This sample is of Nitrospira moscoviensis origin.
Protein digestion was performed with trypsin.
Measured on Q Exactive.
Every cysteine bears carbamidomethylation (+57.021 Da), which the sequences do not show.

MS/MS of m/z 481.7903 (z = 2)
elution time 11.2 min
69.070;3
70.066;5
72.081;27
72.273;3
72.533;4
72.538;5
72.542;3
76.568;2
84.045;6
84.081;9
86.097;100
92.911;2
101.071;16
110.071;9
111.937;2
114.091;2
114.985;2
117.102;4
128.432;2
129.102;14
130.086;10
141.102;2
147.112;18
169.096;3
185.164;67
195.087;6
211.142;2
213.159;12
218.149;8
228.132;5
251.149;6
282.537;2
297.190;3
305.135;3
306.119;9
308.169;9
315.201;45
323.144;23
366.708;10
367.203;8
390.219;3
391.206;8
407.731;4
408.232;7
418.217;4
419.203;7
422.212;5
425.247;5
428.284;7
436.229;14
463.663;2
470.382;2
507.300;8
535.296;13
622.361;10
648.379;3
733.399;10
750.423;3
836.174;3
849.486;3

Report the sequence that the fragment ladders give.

Charge 2+ and m/z 481.7903 put the neutral mass of the precursor at 961.566 Da.

y ladder, starting at 19.018 for water plus a proton, read from the C-terminus:
y1 147.112: +128.094 = K
y2 218.149: +71.037 = A
y3 315.201: +97.052 = P
y4 428.284: +113.083 = L/I
y6 622.361: +194.077 = a gap (could be G + H, in either order)
y7 750.423: +128.062 = Q
y8 849.486: +99.063 = V
The whole peptide (MH+) lies 113.09 above the last y ion, matching L/I

From the N-terminus, the b series, with one proton (1.007) as its origin:
b2 213.159: +212.152 = a gap (could be L/I + V, in either order)
b ion 535.296: +322.137 = an unread stretch
b ion 648.379: +113.083 = L/I
Remainder from the last b ion to MH+ minus water: 296.18 = an unread stretch

So far the sequence reads LVQ[194.077]LPAK, with masses in place of the unread parts. L is written for L/I.

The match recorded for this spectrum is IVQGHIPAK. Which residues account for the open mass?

194.077 = GH (calculated 194.080)
The whole peptide comes to 961.571 Da, against 961.566 measured.

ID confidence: 0.99
Explained peaks: y1 = 147.112, y2 = 218.149, y3 = 315.201, y4 = 428.284, y6 = 622.361, y7 = 750.423, y8 = 849.486, y8++ = 425.247, b2 = 213.159, b5 = 535.296, b6 = 648.379, y1-H2O = 129.102, y1-NH3 = 130.086, y3-H2O = 297.190, y7-NH3 = 733.399, y7-NH3++ = 367.203, a2 = 185.164, a5 = 507.300, internal-PA-CO = 141.102, internal-PA = 169.096, internal-GH = 195.087, internal-IP = 211.142, internal-VQ = 228.132, internal-HI = 251.149, internal-GHI = 308.169, internal-QGH = 323.144, internal-VQGH = 422.212, internal-QGHI = 436.229, imm. P = 70.066, imm. V = 72.081, imm. Q-NH3 = 84.045, imm. K-NH3 = 84.081, imm. L/I = 86.097, imm. Q = 101.071, imm. H = 110.071